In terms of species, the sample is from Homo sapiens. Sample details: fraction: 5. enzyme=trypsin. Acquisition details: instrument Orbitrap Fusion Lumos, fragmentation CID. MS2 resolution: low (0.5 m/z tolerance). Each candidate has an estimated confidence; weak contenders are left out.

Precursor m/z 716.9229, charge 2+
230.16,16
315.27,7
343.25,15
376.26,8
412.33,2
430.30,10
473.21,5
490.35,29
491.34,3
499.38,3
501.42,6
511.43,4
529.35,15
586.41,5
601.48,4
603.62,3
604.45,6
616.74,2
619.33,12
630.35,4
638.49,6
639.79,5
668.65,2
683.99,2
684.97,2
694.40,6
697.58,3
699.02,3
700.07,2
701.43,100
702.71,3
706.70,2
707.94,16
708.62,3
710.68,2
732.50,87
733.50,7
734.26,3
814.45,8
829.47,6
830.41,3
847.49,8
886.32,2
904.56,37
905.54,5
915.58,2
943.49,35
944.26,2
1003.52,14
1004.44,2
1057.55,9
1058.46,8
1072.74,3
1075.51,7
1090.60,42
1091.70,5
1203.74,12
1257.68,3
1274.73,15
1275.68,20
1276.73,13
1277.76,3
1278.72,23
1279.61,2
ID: [+229.1629]-LSVGDIENK[+229.1629]
Assignment confidence: almost certain
Molecular formula: C57[13C]8H111N13[15N]2O20; Calculated mass: 1431.8339 Da; Backbone bonds with an ion: 8 of 8; Source protein: Sodium-dependent phosphate transporter 1 (SLC20A1, Q8WUM9); Measured neutral mass: 1431.831 Da
Identified fragments: a1 at 315.27; b1 at 343.25; y1 at 376.26; b2-H2O at 412.33; b2 at 430.30; y2-NH3 at 473.21; y2 at 490.35; y2 iso1 at 491.34; a3 at 501.42; b3-H2O at 511.43; b3 at 529.35; b4 at 586.41; y3 at 619.33; b5 at 701.43; prec-H2O^2 at 707.94; y4 at 732.50; y4 iso1 at 733.50; b6 at 814.45; y5-H2O at 829.47; y5 at 847.49; y6 at 904.56; y6 iso1 at 905.54; a7 at 915.58; b7 at 943.49; y7 at 1003.52; y7 iso1 at 1004.44; b8 at 1057.55; y8 at 1090.60; y8 iso1 at 1091.70